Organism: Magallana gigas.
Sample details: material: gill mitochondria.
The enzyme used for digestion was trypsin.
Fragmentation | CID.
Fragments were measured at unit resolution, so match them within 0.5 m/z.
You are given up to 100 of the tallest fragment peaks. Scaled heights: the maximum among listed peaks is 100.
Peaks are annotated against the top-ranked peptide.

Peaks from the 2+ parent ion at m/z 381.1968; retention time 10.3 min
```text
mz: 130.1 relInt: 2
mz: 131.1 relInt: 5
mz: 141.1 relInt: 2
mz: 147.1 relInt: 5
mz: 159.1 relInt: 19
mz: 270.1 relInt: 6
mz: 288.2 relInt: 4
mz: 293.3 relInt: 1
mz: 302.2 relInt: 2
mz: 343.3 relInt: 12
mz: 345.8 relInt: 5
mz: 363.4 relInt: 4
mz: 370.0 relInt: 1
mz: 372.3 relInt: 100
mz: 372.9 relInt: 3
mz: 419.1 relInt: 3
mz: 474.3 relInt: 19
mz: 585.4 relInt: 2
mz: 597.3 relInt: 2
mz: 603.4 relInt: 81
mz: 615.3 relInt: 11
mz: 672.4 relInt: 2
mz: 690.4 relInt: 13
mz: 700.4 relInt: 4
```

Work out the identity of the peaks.
147.1	y1 +K
343.3	y3 +PV
474.3	y4 +M
603.4	y5 +E
690.4	y6 +S
345.8	y6^2
159.1	b2 +AS
288.2	b3 +E
419.1	b4 +M
615.3	b6 +PV
130.1	y1-NH3
672.4	y6-H2O
141.1	b2-H2O
270.1	b3-H2O
597.3	b6-H2O
131.1	a2
372.3	p-H2O^2

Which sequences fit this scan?
ASEMPVK [very strong]

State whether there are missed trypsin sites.
Count: 0.

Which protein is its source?
Uncharacterized protein (A0A8W8HW99), residues 110 to 116.